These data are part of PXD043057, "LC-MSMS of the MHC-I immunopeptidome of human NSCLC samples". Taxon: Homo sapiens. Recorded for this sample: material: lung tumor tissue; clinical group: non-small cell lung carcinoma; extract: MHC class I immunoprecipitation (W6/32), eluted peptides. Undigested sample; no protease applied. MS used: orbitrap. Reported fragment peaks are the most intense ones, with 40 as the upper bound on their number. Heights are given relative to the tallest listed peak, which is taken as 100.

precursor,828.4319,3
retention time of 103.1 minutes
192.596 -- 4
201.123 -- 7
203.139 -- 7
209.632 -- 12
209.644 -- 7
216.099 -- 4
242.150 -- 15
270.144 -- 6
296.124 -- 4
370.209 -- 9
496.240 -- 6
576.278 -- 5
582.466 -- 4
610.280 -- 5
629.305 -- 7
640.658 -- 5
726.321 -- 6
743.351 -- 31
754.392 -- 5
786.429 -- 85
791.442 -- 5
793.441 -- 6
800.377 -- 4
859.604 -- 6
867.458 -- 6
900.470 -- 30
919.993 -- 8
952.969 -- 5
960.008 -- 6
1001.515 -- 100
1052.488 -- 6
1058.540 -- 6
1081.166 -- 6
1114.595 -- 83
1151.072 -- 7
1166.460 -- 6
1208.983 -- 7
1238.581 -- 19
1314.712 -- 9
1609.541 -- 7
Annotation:
201.123,internal SL
203.139,y2
216.099,internal TN
242.150,b2
370.209,b3
629.305,b5
726.321,b6-17
743.351,b6
786.429,y7
900.470,y8
1001.515,y9
1114.595,y10
1238.581,b11-18
1314.712,y12
ID: LQQMQNPESLSILTNPRAMQAL, probability 90%
Chemical formula: C105H179N31O34S2
Matched intensity: 73%
Bonds covered: 10 of 21
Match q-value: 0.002
Protein match: Ubiquilin-4 (UBQLN4, Q9NRR5)
Position in protein: 448-469
Taxon: Homo sapiens